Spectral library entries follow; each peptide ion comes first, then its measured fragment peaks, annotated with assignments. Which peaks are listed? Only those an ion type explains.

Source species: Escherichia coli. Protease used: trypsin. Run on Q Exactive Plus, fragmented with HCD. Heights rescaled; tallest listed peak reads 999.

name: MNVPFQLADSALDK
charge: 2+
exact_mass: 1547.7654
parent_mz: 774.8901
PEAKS
120.081 = 26 (imm(F)); 129.102 = 22 (y1-H2O); 147.112 = 25 (y1); 186.124 = 29 (int NV-CO); 214.119 = 19 (int NV);
217.134 = 88 (int PF-CO); 218.096 = 31 (a2); 229.064 = 77 (b2-NH3); 229.118 = 30 (int LD); 245.128 = 61 (int PF);
246.091 = 999 (b2); 262.137 = 39 (y2); 317.165 = 29 (a3); 345.159 = 171 (b3); 373.186 = 102 (int PFQ);
375.224 = 18 (y3); 486.272 = 29 (int PFQL); 533.294 = 87 (y5); 602.814 = 182 (y11++); 648.319 = 51 (y6);
652.349 = 51 (y12++); 672.339 = 38 (int PFQLAD); 719.357 = 138 (y7); 832.442 = 115 (y8); 943.480 = 57 (y9-NH3);
960.499 = 99 (y9); 1107.569 = 88 (y10); 1186.613 = 16 (y11-H2O); 1204.620 = 670 (y11)
$$$$
Estimated probability: 99%

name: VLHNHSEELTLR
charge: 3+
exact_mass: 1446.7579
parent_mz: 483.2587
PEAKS
102.055 = 114 (imm(E)); 110.072 = 580 (imm(H)); 175.119 = 297 (y1); 185.165 = 999 (a2); 189.087 = 60 (int SE-CO);
213.160 = 218 (b2); 217.082 = 51 (int SE); 251.150 = 98 (int LH); 252.109 = 336 (int HN); 335.669 = 52 (b6-H2O++);
350.217 = 79 (b3); 389.251 = 226 (y3); 412.542 = 198 (y10+++); 473.727 = 75 (b8++); 492.756 = 68 (y8++);
549.779 = 214 (y9++); 618.311 = 249 (y10++); 631.376 = 215 (y5); 674.849 = 83 (y11++); 760.417 = 108 (y6);
847.458 = 178 (y7); 984.501 = 257 (y8); 1098.546 = 78 (y9)
$$$$
Estimated probability: 99%

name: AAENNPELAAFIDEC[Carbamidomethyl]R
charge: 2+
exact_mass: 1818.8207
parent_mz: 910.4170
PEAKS
143.081 = 63 (b2); 175.119 = 74 (y1); 199.108 = 23 (int PE-CO); 212.104 = 18 (int NP); 226.082 = 70 (int EN-H2O);
227.102 = 109 (int PE); 229.093 = 34 (int NN); 244.093 = 23 (int EN); 272.125 = 26 (b3); 315.130 = 21 (int AEN);
335.151 = 91 (y2); 340.186 = 80 (int PEL); 341.148 = 20 (int NPE); 386.168 = 64 (b4); 429.173 = 24 (int AENN);
455.190 = 80 (int ENNP); 464.191 = 176 (y3); 483.185 = 181 (b5-NH3); 500.210 = 154 (b5); 579.221 = 200 (y4);
629.331 = 20 (int PELAAF); 660.818 = 89 (y11++); 692.309 = 174 (y5); 709.280 = 75 (b7-NH3); 726.306 = 17 (b7);
821.378 = 18 (b8-H2O); 822.365 = 70 (b8-NH3); 839.373 = 354 (y6); 893.406 = 35 (b9-NH3); 981.447 = 645 (b10);
1094.526 = 218 (y9); 1223.578 = 93 (y10); 1320.625 = 999 (y11); 1434.663 = 132 (y12); 1548.709 = 64 (y13)
$$$$
Estimated probability: 99%